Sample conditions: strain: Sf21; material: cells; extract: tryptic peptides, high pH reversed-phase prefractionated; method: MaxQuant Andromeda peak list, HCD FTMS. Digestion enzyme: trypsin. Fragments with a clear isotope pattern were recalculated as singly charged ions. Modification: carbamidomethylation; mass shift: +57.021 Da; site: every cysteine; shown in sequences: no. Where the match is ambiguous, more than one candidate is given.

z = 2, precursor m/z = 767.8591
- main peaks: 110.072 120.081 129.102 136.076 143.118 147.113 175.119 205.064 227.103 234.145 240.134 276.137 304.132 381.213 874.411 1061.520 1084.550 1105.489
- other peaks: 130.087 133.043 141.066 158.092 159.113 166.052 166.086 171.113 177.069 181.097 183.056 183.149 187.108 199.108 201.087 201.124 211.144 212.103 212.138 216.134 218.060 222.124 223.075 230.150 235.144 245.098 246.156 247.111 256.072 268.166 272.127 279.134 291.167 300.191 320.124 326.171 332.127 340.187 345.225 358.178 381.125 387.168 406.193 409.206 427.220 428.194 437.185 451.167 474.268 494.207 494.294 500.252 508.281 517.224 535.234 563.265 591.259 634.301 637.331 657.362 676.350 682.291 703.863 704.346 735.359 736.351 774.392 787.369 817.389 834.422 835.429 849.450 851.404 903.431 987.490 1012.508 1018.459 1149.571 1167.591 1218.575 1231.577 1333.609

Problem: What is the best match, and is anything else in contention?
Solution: M[Oxidation]GVM[Oxidation]PLGCYIFSK
Confidence in the match: 99%
Competing matches: n/a

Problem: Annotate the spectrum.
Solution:
y1: 147.113
y2: 234.145
y3: 381.213
y4: 494.294
y5: 657.362
y6: 817.389
y7: 874.411
y8: 987.490
y9: 1084.550
y10: 1231.577
b2: 205.064
b3: 304.132
b4: 451.167
y1-H2O: 129.102
y1-NH3: 130.087
y2-H2O: 216.134
y10-CH4SO: 1167.591
b2-CH4SO: 141.066
b3-CH4SO: 240.134
b4-CH4SO: 387.168
a2: 177.069
a3: 276.137
internal PLG: 268.166
internal M[Oxidation]PL: 358.178
internal GCY: 381.125
internal PLGC: 428.194
internal CYI: 437.185
internal LGCY: 494.207
internal PLGCY: 591.259
internal PLGCYI: 704.346
immonium F: 120.081
immonium C(cam): 133.043
immonium Y: 136.076

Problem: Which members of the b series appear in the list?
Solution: b2, b3 and b4.

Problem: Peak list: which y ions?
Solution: y1, y2, y3, y4, y5, y6, y7, y8, y9 and y10.